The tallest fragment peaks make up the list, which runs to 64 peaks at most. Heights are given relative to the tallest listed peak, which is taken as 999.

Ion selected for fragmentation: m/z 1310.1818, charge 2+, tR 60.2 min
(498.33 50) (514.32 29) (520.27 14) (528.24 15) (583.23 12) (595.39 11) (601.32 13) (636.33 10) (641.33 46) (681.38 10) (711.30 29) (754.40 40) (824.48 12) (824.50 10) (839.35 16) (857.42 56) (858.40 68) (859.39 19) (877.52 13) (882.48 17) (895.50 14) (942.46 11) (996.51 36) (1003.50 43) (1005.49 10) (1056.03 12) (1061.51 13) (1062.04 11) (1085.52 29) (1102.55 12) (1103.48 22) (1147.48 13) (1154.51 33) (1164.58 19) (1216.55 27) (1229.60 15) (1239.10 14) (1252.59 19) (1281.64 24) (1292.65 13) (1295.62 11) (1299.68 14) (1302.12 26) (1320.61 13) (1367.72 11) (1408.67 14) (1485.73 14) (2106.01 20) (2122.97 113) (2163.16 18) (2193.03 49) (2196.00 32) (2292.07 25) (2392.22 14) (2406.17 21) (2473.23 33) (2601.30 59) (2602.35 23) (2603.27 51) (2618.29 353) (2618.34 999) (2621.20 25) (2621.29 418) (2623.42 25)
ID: NLNDALIQNPNLLVDIPC[Carbamidomethyl]N[Deamidated]ELPK picked at isotope +1
Confidence in the match: tentative
Other candidates: NLNDALIQNPN[Deamidated]LLVDIPC[Carbamidomethyl]N[Deamidated]ELPK (speculative); NLNDALIQNPN[Deamidated]LLVDIPC[Carbamidomethyl]NELPK picked at isotope +1 (speculative)
Explained peaks under the best match:
(498.33 50) [n/a] (514.32 29) [n/a] (520.27 14) [n/a] (528.24 15) [b(5)+] (583.23 12) [n/a] (595.39 11) [n/a] (601.32 13) [y(5)+] (636.33 10) [n/a] (641.33 46) [b(6)+] (681.38 10) [n/a] (711.30 29) [n/a] (754.40 40) [b(7)+] (824.48 12) [n/a] (824.50 10) [n/a] (839.35 16) [n/a] (857.42 56) [n/a] (858.40 68) [y(7)+] (859.39 19) [n/a] (877.52 13) [n/a] (882.48 17) [b(8)+] (895.50 14) [n/a] (942.46 11) [n/a] (996.51 36) [b(9)+] (1003.50 43) [n/a] (1005.49 10) [n/a] (1056.03 12) [n/a] (1061.51 13) [n/a] (1062.04 11) [n/a] (1085.52 29) [n/a] (1102.55 12) [n/a] (1103.48 22) [n/a] (1147.48 13) [n/a] (1154.51 33) [n/a] (1164.58 19) [n/a] (1216.55 27) [n/a] (1229.60 15) [n/a] (1239.10 14) [n/a] (1252.59 19) [n/a] (1281.64 24) [y(11)-NH3+] (1292.65 13) [n/a] (1295.62 11) [n/a] (1299.68 14) [n/a] (1302.12 26) [n/a] (1320.61 13) [n/a] (1367.72 11) [n/a] (1408.67 14) [n/a] (1485.73 14) [n/a] (2106.01 20) [n/a] (2122.97 113) [n/a] (2163.16 18) [n/a] (2193.03 49) [n/a] (2196.00 32) [n/a] (2292.07 25) [n/a] (2392.22 14) [n/a] (2406.17 21) [n/a] (2473.23 33) [n/a] (2601.30 59) [n/a] (2602.35 23) [n/a] (2603.27 51) [n/a] (2618.29 353) [n/a] (2618.34 999) [precursor+] (2621.20 25) [n/a] (2621.29 418) [n/a] (2623.42 25) [n/a]

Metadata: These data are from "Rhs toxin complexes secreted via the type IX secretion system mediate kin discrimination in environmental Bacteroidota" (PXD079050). Sample source (organism): Chryseobacterium nematophagum. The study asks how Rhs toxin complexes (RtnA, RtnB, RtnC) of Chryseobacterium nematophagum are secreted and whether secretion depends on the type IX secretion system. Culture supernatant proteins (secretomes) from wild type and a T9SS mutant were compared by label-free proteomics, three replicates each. Experimental condition: material: culture supernatant (secreted proteins); genotype: wild type; time: overnight culture; extract: TCA precipitation. Peptides were generated by digestion with trypsin. Tandem mass spectra were obtained on timsTOF HT.